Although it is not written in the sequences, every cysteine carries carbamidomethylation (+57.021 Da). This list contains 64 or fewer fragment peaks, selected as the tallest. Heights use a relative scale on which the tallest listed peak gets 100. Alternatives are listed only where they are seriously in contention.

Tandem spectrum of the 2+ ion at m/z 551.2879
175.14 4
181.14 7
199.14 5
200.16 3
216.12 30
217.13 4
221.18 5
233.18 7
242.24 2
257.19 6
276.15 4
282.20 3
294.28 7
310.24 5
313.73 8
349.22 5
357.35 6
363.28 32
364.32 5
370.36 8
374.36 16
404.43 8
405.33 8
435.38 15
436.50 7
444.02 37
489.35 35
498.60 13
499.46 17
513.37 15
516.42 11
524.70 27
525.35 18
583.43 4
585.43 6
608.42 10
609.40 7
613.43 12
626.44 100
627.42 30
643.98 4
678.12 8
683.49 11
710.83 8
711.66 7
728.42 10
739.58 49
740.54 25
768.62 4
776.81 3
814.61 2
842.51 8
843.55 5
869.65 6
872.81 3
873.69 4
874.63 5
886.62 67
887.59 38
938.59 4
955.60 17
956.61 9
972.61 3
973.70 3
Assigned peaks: 374.36 [y3 +NLK]; 489.35 [y4 +N(deam)]; 626.44 [y5 +H]; 313.73 [y5^2]; 739.58 [y6 +I]; 370.36 [y6^2]; 886.62 [y7 +F]; 444.02 [y7^2]; 216.12 [b2 +SQ]; 363.28 [b3 +F]; 613.43 [b5 +IH]; 728.42 [b6 +N(deam)]; 842.51 [b7 +N]; 955.60 [b8 +L]; 242.24 [y2-H2O]; 357.35 [y3-NH3]; 608.42 [y5-H2O]; 869.65 [y7-NH3]; 199.14 [b2-NH3]; 938.59 [b8-NH3]; 585.43 [a5]; 364.32 [b3 isotope]; 627.42 [y5 isotope]; 740.54 [y6 isotope]; 843.55 [b7 isotope]; 887.59 [y7 isotope]; 956.61 [b8 isotope]
Likeliest peptide: SQFIHN(deam)NLK 0.98
Modified residues: deamidation on N6 | Molecular formula: C49H76N14O15 | Calculated mass: 1100.5615 Da | Precursor mass error: -0.2 ppm | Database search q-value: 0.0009 | Protein: SH3 and PX domain-containing protein 2A (SH3PXD2A, Q5TCZ1) | Location: 1066-1074 | Protein's organism: Homo sapiens

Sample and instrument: Organism: Homo sapiens. BioID proximity biotinylation was used to map the in-cell neighbours of the invadopodia protein Tks5 in MDA-MB-231 breast cancer cells seeded on gelatin. Biotinylated proteins captured from cells expressing full-length Tks5-BirA*, PX-domain-deleted Tks5-BirA* (short form, not localized to invadopodia) or BirA* alone were compared by label-free quantification, with biological duplicates each injected three times. The sample: strain: MDA-MB-231; material: cells; extract: avidin pulldown of biotinylated proteins. The protein sample was treated with trypsin for digestion. Mass spectrometer: LTQ Orbitrap Velos. The fragment scans are low resolution (about ±0.5 m/z).